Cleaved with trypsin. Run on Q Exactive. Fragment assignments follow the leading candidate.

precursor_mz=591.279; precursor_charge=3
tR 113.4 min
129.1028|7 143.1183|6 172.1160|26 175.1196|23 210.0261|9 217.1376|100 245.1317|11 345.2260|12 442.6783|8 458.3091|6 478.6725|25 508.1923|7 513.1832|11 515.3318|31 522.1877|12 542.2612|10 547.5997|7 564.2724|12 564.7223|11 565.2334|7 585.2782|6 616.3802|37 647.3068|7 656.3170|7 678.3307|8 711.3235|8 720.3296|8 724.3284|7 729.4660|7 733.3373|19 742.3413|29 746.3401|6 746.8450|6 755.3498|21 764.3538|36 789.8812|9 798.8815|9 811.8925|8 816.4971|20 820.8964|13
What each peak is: y1 +R (175.1196); y3 +AV (345.2260); y4 +I (458.3091); y5 +G (515.3318); y6 +T (616.3802); y7 +L (729.4660); y8 +S (816.4971); y11++ +GTD(ca) (564.2724); y13++ +LD (678.3307); y15++ +GD (764.3538); y16++ +I (820.8964); y16+++ (547.5997); b2 +MI (245.1317); y15-H2O++ (755.3498); y16-H2O++ (811.8925); a2 (217.1376); precursor-H2O+++ (585.2782)
Putative IDs:
1. MIGDLDGTDSLTGIAVR with a calcium ion in place of two protons (+37.947 Da); the site is not settled [highly likely]
Observed mass: 1770.815 Da